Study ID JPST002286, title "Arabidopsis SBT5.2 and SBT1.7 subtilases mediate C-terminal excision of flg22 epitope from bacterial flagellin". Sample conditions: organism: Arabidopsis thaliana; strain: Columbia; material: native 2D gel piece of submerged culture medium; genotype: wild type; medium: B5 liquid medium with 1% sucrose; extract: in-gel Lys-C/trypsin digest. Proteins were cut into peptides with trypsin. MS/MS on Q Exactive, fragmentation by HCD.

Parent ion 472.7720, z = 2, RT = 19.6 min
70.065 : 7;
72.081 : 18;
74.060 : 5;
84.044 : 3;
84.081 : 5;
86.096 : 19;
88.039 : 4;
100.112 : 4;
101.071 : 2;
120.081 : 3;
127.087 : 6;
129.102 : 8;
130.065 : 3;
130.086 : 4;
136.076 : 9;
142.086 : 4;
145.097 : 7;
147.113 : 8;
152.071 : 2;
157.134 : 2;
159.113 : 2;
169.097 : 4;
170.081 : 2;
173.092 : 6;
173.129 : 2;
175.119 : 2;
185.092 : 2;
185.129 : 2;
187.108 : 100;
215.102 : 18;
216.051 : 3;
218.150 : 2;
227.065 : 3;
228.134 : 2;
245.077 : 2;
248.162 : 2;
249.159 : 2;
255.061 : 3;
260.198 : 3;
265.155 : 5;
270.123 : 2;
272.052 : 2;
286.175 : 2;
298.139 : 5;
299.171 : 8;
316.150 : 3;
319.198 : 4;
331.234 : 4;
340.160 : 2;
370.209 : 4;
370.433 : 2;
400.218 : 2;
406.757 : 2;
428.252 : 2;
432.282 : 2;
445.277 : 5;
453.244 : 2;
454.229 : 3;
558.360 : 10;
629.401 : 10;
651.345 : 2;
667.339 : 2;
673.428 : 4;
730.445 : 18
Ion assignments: 147.113 = y(1) | 260.198 = y(2) | 331.234 = y(3) | 445.277 = y(4) | 558.360 = y(5) | 629.401 = y(6) | 730.445 = y(7) | 215.102 = b(2) | 316.150 = b(3) | 129.102 = y(1)-H2O | 130.086 = y(1)-NH3 | 428.252 = y(4)-NH3 | 298.139 = b(3)-H2O | 667.339 = b(7)-H2O | 88.039 = a(1) | 187.108 = a(2) | 145.097 = TA-CO internal | 157.134 = AL-CO internal | 173.092 = TA internal | 185.129 = AL internal | 228.134 = LN internal | 286.175 = TAL internal | 299.171 = ALN internal | 370.209 = ALNA internal | 400.218 = TALN internal | 72.081 = imm V | 74.060 = imm T | 84.081 = imm K-NH3 | 86.096 = imm L/I
Top candidate: DVTALNAIK
Confidence: confident
Alternatives: nothing close
Mass error: -4.7 ppm
Matched intensity: 74%
Bonds covered: 7 of 8
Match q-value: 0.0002
Order not shown by the fragments: D1-V2